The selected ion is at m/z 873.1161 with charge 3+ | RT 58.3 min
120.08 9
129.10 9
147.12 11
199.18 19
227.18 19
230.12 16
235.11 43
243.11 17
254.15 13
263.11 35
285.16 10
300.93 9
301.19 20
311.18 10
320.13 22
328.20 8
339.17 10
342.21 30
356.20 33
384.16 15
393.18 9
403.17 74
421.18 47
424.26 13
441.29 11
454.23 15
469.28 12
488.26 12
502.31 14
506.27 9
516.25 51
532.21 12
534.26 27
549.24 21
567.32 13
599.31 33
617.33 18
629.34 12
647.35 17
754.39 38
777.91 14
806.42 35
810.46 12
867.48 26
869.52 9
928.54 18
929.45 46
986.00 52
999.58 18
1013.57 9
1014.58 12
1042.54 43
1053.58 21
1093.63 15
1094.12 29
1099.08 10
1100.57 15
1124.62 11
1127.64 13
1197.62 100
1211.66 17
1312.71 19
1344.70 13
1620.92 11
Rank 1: DFGTIIIDMGGGQTSASVIHDNQLK
Confidence in the match: 99%
Modifications: none; Monoisotopic mass: 2616.2854 Da; Mass error: +15.7 ppm; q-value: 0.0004; Protein: Cell division protein FtsA (ftsA, A0AAW8RCV2); Position in protein: 201-225; Species: Carnobacterium divergens; Neutral mass: 2616.326 Da
Assigned peaks: 147.12 -> y1 | 502.31 -> y4 | 617.33 -> y5 | 754.39 -> y6 | 867.48 -> y7 | 1053.58 -> y9 | 1124.62 -> y10 | 1211.66 -> y11 | 1312.71 -> y12 | 777.91 -> y15 2+ | 806.42 -> y16 2+ | 929.45 -> y18 2+ | 986.00 -> y19 2+ | 1042.54 -> y20 2+ | 1099.08 -> y21 2+ | 263.11 -> b2 | 320.13 -> b3 | 421.18 -> b4 | 534.26 -> b5 | 647.35 -> b6 | 129.10 -> y1-H2O | 403.17 -> b4-H2O | 516.25 -> b5-H2O | 629.34 -> b6-H2O | 235.11 -> a2 | 393.18 -> a4 | 506.27 -> a5 | 199.18 -> int II-CO | 227.18 -> int II | 230.12 -> int QT | 243.11 -> int NQ | 342.21 -> int IID | 356.20 -> int NQL | 120.08 -> immonium F
Apparently also in the isolation window: GDTQFPPLNWQEWK, charge 2, m/z 873.43; its peaks: 549.24 -> b5 | 1100.57 -> y8 | 1197.62 -> y9 | 1344.70 -> y10

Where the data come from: Conditions of this sample: material: bacterial cells; medium: meat simulation medium; time: exponential growth phase. For digestion, trypsin was used. Instrument: Q Exactive HF-X, HCD.